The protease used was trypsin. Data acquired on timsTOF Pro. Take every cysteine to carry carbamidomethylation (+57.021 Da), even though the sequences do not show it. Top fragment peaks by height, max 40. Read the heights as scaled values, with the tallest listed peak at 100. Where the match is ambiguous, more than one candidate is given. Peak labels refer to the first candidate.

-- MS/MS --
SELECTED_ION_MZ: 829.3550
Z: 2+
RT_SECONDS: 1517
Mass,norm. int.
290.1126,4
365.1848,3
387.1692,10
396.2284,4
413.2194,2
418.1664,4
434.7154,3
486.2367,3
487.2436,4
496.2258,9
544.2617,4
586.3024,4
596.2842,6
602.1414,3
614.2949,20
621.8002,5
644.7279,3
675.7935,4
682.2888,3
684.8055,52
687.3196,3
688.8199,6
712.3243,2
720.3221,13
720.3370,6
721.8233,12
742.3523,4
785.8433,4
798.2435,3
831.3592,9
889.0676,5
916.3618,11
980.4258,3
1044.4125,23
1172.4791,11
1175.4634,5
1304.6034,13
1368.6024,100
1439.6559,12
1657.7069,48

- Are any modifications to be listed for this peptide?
  Yes, the following: oxidation on M11 and oxidation on M15.

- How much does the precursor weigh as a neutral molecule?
  Applying (m/z − 1.00728) × 2 yields 1656.695 Da.

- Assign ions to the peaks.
  - y3, 365.1848
- y4, 496.2258
- y6, 682.2888
- y8, 916.3618
- y10, 1044.4125
- y12, 1172.4791
- y14, 1368.6024
- y14++, 684.8055
- y15, 1439.6559
- y15++, 720.3221
- y16++, 785.8433
- b3, 290.1126
- b4, 387.1692
- b5, 486.2367
- b7, 614.2949
- b9, 742.3523
- y14-CH4SO, 1304.6034
- y14-H2O++, 675.7935
- b7-H2O, 596.2842
- a7, 586.3024
- prec, 1657.7069

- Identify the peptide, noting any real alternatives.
  SMAPVGAGASM[Oxidation]ADMM[Oxidation]AK, 90%; or SMAPVGAGASM[Oxidation]ADM[Oxidation]MAK, 5%

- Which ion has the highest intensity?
  The peak at m/z 1368.6024 comes from y14, that is, the last 14 residues (PVGAGASMADMMAK), charge 1+.